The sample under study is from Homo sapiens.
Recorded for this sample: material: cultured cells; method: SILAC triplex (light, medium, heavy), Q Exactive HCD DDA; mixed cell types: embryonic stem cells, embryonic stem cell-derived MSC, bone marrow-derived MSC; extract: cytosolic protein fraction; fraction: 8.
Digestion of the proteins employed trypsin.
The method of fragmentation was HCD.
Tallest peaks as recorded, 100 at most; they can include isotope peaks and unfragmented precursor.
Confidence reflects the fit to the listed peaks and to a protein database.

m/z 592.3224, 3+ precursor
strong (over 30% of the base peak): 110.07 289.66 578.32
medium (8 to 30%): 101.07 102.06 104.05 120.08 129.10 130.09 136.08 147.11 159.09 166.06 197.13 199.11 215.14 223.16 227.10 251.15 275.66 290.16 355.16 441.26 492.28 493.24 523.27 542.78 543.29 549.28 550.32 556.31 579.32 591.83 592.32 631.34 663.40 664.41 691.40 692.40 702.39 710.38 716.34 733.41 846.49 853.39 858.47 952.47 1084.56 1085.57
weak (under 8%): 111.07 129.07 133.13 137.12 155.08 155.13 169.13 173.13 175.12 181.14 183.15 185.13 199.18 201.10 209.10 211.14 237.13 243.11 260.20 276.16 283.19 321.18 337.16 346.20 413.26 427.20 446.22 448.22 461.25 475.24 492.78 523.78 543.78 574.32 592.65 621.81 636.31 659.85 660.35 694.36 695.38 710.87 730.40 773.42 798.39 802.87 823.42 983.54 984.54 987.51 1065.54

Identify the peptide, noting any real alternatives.
RNGLHLPEQVQNEIK
Match confidence: near certain, 99%

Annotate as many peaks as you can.
  147.11 y1 +K
  260.20 y2 +I
  631.34 y5 +QNE
  730.40 y6 +V
  858.47 y7 +Q
  987.51 y8 +E
  1084.56 y9 +P
  542.78 y9²⁺
  441.26 b4
  578.32 b5 +H
  289.66 b5²⁺
  691.40 b6 +L
  346.20 b6²⁺
  523.27 b9²⁺ +PEQ
  129.10 y1-H2O
  130.09 y1-NH3
  413.26 a4
  550.32 a5
  663.40 a6
  592.32 precursor³⁺
  355.16 internal PEQ
  101.07 imm. Q
  102.06 imm. E
  110.07 imm. H
  111.07 imm. H iso1
  290.16 b5²⁺ iso1
  523.78 b9²⁺ iso1
  543.29 y9²⁺ iso1
  543.78 y9²⁺ iso2
  579.32 b5 iso1
  664.41 a6 iso1
  692.40 b6 iso1
  1085.57 y9 iso1
Probable co-eluting peptide: AQHLADILSSK [z=2] - y3 321.18, b3 337.16, b6 636.31, y7 733.41, y8 846.49, y9 983.54